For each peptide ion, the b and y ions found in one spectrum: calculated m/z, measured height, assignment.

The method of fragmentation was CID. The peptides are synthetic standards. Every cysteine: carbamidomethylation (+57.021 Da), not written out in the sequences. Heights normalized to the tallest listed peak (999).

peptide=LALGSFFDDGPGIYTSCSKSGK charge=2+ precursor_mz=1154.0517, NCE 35
<peaks>
1341.647(999) [y13]
1017.467(379) [y9]
1456.674(348) [y14]
966.457(337) [b9]
1061.991(232) [y20++]
1005.449(224) [y19++]
1284.625(169) [y12]
854.404(149) [y8]
1571.701(128) [y15]
851.430(115) [b8]
753.356(84) [y7]
1718.769(83) [y16]
933.422(67) [y17++]
1290.636(66) [b13]
1052.488(50) [b20++]
1130.551(46) [y10]
1097.510(45) [y21++]
666.324(42) [y6]
1554.747(41) [b15]
976.938(37) [y18++]
736.403(34) [b7]
1865.837(32) [y17]
589.334(30) [b6]
1187.573(28) [y11]
506.293(28) [y5]
1453.700(26) [b14]
1023.478(25) [b10]
1177.552(25) [b12]
671.327(21) [y13++]
728.840(17) [y14++]
1080.999(16) [b21++]
1641.780(14) [b16]
419.261(12) [y4]
786.354(10) [y15++]
1952.870(10) [y18]
594.290(8) [y11++]
1120.531(8) [b11]
1801.810(7) [b17]
442.266(7) [b5]
1008.972(6) [b19++]
1888.842(5) [b18]
355.234(3) [b4]
</peaks>

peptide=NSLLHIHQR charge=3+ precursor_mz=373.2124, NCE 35
<peaks>
458.777(999) [y7++]
402.235(920) [y6++]
502.293(511) [y8++]
202.082(164) [b2]
315.166(153) [b3]
345.693(142) [y5++]
175.119(88) [y1]
277.164(48) [y4++]
472.259(47) [b8++]
440.236(39) [y3]
408.230(22) [b7++]
428.250(21) [b4]
303.178(19) [y2]
220.622(13) [y3++]
553.320(12) [y4]
565.309(8) [b5]
</peaks>

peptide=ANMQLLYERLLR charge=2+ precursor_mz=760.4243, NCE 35
<peaks>
1345.730(999) [b11]
557.388(622) [y4]
401.287(423) [y3]
667.884(388) [y10++]
558.270(300) [b5]
1119.562(233) [b9]
1232.646(209) [b10]
849.494(182) [y6]
962.578(161) [y7]
317.128(160) [b3]
724.906(156) [y11++]
602.364(144) [y9++]
538.335(139) [y8++]
963.460(135) [b8]
671.354(109) [b6]
1075.662(106) [y8]
686.431(100) [y5]
288.203(96) [y2]
445.186(90) [b4]
425.251(66) [y6++]
560.284(61) [b9++]
834.418(55) [b7]
481.793(40) [y7++]
1203.721(33) [y9]
673.368(24) [b11++]
1334.761(11) [y10]
</peaks>

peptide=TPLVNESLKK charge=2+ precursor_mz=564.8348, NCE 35
<peaks>
514.311(999) [y9++]
718.409(716) [y6]
817.478(515) [y7]
465.785(426) [y8++]
930.562(355) [y8]
312.192(215) [b3]
982.557(144) [b9]
475.324(126) [y4]
411.260(125) [b4]
604.366(87) [y5]
854.462(79) [b8]
654.346(68) [b6]
525.303(59) [b5]
199.108(57) [b2]
275.208(43) [y2]
1027.615(24) [y9]
388.292(23) [y3]
409.243(18) [y7++]
741.378(18) [b7]
359.708(13) [y6++]
491.782(5) [b9++]
302.687(1) [y5++]
</peaks>

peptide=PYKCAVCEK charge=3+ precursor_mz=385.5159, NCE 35
<peaks>
529.244(999) [y8++]
447.712(534) [y7++]
436.186(508) [y3]
360.181(314) [b6++]
535.254(290) [y4]
504.717(267) [b8++]
261.123(197) [b2]
147.113(189) [y1]
549.249(175) [b4]
440.196(164) [b7++]
310.647(156) [b5++]
766.322(150) [y6]
275.128(129) [b4++]
276.155(117) [y2]
606.292(90) [y5]
268.131(62) [y4++]
719.354(42) [b6]
620.286(31) [b5]
195.113(27) [b3++]
389.218(24) [b3]
879.385(2) [b7]
</peaks>

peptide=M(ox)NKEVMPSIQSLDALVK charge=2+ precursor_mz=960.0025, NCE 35
<peaks>
1170.673(999) [y11]
1301.713(398) [y12]
749.332(362) [b6]
1400.782(202) [y13]
829.463(195) [y15++]
1529.824(148) [y14]
618.292(125) [b5]
1489.703(88) [b13]
873.504(85) [y8]
430.302(84) [y4]
745.355(83) [b13++]
745.445(83) [y7]
519.223(78) [b4]
886.485(51) [y16++]
886.950(51) [b16++]
1046.501(50) [b9]
933.417(45) [b8]
1073.620(44) [y10]
837.415(43) [b15++]
545.329(39) [y5]
390.181(37) [b3]
1174.559(34) [b10]
846.385(33) [b7]
437.256(30) [y8++]
658.413(29) [y6]
986.588(20) [y9]
537.314(20) [y10++]
1673.824(20) [b15]
1772.892(20) [b16]
780.873(17) [b14++]
651.360(17) [y12++]
1374.676(17) [b12]
359.265(15) [y3]
765.416(12) [y14++]
1657.919(11) [y15]
631.299(10) [b11++]
1560.740(9) [b14]
467.212(7) [b8++]
1261.592(7) [b11]
523.754(6) [b9++]
1771.962(1) [y16]
</peaks>

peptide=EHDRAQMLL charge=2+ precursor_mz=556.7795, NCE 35
<peaks>
491.232(999) [b8++]
434.690(206) [b7++]
538.237(174) [b4]
245.186(101) [y2]
868.373(60) [b7]
737.333(58) [b6]
492.258(51) [y8++]
846.450(42) [y7]
376.226(39) [y3]
382.136(28) [b3]
731.423(25) [y6]
504.285(23) [y4]
981.457(22) [b8]
267.109(18) [b2]
369.170(16) [b6++]
609.274(11) [b5]
305.141(5) [b5++]
366.215(4) [y6++]
983.509(3) [y8]
</peaks>